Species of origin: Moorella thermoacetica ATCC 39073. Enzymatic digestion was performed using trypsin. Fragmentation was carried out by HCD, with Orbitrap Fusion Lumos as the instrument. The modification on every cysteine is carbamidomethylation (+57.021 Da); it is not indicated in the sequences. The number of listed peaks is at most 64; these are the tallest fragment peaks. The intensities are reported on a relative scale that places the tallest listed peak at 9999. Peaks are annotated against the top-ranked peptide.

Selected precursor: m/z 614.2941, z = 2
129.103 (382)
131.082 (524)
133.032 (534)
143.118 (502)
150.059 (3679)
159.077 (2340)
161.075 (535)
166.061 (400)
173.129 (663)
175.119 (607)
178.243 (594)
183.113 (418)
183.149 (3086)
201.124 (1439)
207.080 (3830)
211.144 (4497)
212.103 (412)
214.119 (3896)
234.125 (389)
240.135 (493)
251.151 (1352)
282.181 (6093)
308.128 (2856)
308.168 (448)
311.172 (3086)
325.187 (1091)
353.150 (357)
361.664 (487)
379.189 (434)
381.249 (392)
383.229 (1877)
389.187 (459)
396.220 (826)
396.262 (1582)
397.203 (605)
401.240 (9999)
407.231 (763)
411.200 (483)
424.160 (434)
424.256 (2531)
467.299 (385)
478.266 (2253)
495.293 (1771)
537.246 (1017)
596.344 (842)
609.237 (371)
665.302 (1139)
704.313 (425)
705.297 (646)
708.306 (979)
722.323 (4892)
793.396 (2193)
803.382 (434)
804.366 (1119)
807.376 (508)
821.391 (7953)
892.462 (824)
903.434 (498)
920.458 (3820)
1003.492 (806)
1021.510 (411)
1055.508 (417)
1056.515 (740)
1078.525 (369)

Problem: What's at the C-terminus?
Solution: Methionine (M).

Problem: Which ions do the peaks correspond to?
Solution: y(1) +M at 150.059; y(2) +G at 207.080; y(3) +T at 308.128; b(2) +IH at 251.151; b(5) +GND at 537.246; b(6) +Q at 665.302; b(7) +G at 722.323; b(7)^2+ at 361.664; b(8) +V at 821.391; b(8)^2+ at 411.200; b(9) +V at 920.458; b(10) +T at 1021.510; b(11) +G at 1078.525; y(4)-H2O at 389.187; b(7)-H2O at 704.313; b(7)-NH3 at 705.297; b(7)-NH3^2+ at 353.150; b(8)-H2O at 803.382; b(8)-NH3 at 804.366; b(9)-NH3 at 903.434; b(10)-H2O at 1003.492; a(8) at 793.396; a(9) at 892.462; int(HGND) at 424.160

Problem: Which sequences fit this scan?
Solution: IHGNDQGVVTGM (secure)

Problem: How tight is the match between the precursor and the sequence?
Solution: Calculated m/z 614.2930 implies an error of +1.9 ppm.

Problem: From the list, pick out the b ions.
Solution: b2, b5, b6, b7, b8, b9, b10 and b11.